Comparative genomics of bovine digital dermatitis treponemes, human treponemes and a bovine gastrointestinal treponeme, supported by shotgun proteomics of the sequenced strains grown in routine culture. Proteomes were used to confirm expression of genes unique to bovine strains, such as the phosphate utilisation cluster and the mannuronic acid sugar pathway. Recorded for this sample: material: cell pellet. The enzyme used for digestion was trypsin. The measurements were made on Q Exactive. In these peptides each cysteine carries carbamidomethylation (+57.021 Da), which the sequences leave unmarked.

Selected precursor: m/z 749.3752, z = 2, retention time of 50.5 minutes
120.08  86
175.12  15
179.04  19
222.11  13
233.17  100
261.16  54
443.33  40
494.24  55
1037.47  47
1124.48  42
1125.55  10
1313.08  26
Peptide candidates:
1) LFLSGNSAVDTMSR, 90%
Modifications: none; Monoisotopic mass: 1496.7293 Da; Bonds covered: 5 of 13; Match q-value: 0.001; Precursor neutral mass: 1496.736 Da; Order not fixed by the main ion series: L1-F2, G5-D10, T11-S13
What each peak is:
y1+ 175.12
y4+ 494.24
y10+ 1037.47
y11+ 1124.48
b2+ 261.16
a2+ 233.17
F immonium 120.08